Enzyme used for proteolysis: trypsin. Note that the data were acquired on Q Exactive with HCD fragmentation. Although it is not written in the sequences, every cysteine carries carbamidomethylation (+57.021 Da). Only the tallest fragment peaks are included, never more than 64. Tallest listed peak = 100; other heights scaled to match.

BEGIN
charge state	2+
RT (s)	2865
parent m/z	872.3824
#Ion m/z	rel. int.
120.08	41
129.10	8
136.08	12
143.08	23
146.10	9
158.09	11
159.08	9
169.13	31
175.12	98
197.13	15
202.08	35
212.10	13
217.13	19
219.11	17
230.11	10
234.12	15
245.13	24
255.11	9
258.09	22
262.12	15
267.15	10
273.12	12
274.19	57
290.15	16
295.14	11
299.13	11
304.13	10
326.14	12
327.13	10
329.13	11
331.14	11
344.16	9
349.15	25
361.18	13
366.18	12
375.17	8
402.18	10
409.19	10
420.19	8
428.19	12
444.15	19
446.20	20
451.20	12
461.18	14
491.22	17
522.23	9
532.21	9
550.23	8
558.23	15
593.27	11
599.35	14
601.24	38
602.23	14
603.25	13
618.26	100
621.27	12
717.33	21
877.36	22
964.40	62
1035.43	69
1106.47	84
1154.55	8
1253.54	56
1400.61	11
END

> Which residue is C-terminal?
Arginine (R)

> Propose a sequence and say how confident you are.
1. AASNFFAASCVPCADR, almost certain

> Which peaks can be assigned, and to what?
y1: 175.12
y2: 290.15
y3: 361.18
y5: 618.26
y6: 717.33
y7: 877.36
y8: 964.40
y9: 1035.43
y10: 1106.47
y11: 1253.54
y12: 1400.61
b2: 143.08
b3: 230.11
b4: 344.16
b5: 491.22
y1-NH3: 158.09
y2-NH3: 273.12
y5-NH3: 601.24
b3-H2O: 212.10
b4-H2O: 326.14
b4-NH3: 327.13
b6-NH3: 621.27
internal AS: 159.08
internal VP-CO: 169.13
internal VP: 197.13
internal SN: 202.08
internal FA: 219.11
internal NF-CO: 234.12
internal PC: 258.09
internal NF: 262.12
internal FF-CO: 267.15
internal FF: 295.14
internal PCA: 329.13
internal SNF-H2O: 331.14
internal SNF: 349.15
internal FFA: 366.18
internal NFF: 409.19
internal ASNF: 420.19
internal VPCA: 428.19
internal PCAD: 444.15
imm F: 120.08

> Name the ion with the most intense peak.
Peak m/z 618.26 -> y5: the last 5 residues (PCADR), charge 1+.

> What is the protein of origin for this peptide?
Serotransferrin (LOC102544452, A0ABM5CQ71), residues 167 to 182.